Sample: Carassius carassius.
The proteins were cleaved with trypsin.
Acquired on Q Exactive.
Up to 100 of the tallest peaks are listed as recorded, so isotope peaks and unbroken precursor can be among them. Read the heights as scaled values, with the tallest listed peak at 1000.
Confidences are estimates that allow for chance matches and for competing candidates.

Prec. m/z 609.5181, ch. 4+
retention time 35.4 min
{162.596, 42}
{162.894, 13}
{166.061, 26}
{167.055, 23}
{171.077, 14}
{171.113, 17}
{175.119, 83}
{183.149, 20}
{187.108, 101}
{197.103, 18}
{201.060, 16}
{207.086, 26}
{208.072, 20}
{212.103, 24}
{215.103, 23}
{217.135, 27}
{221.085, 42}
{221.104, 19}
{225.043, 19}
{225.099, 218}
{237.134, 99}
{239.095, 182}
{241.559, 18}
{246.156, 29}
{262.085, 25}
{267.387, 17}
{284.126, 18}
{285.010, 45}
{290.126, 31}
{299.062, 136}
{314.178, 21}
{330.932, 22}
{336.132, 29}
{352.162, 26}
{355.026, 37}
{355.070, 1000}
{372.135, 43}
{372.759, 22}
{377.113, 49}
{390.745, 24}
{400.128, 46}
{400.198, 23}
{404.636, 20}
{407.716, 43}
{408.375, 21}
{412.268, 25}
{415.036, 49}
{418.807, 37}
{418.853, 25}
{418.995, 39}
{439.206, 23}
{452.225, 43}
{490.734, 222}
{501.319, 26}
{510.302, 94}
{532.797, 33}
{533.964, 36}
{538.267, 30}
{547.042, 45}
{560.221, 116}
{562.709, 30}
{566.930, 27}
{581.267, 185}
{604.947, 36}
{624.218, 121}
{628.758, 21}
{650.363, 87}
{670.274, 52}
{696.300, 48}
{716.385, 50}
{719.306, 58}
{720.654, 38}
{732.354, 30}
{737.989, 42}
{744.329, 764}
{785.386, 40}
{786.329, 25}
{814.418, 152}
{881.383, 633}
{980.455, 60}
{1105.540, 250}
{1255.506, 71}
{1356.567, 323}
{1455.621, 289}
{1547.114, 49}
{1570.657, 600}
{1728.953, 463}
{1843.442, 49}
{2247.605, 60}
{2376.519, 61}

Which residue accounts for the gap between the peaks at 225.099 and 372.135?
The residue matching the gap of 147.036 is methionine (M) with oxidation, residue mass 147.035.

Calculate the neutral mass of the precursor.
Subtract 1.00728 from the m/z and multiply the result by 4: 2434.043 Da.

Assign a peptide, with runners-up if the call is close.
SHM[+15.9949]HDLKDVTC[+57.0215]DVHYENYR (confidence 0.99)

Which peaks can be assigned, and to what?
y1+ = 175.119, DV-CO internal = 187.108, a2+ = 197.103, b2-H2O+ = 207.086, DV internal = 215.103, b2+ = 225.099, VH internal = 237.134, TC[+57.0215] internal = 262.085, DVH internal = 352.162, b3+ = 372.135, TC[+57.0215]D internal = 377.113, M[+15.9949]HD internal = 400.128, VHY internal = 400.198, y3+ = 452.225, y7++ = 490.734, b5-CH4SO+ = 560.221, y13+++ = 566.930, y4+ = 581.267, b5+ = 624.218, y10-NH3++ = 670.274, b6-H2O+ = 719.306, y5+ = 744.329, y6+ = 881.383, y7+ = 980.455, y9+ = 1255.506, y10+ = 1356.567, b12+ = 1455.621, y12+ = 1570.657

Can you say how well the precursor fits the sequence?
By calculation the m/z is 609.5180, which means an error of +0.1 ppm.

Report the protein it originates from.
Septin (septin5a, A0A6P6PVG4, Carassius auratus), residues 295 to 313; the same sequence is also encoded elsewhere (other genes: 2).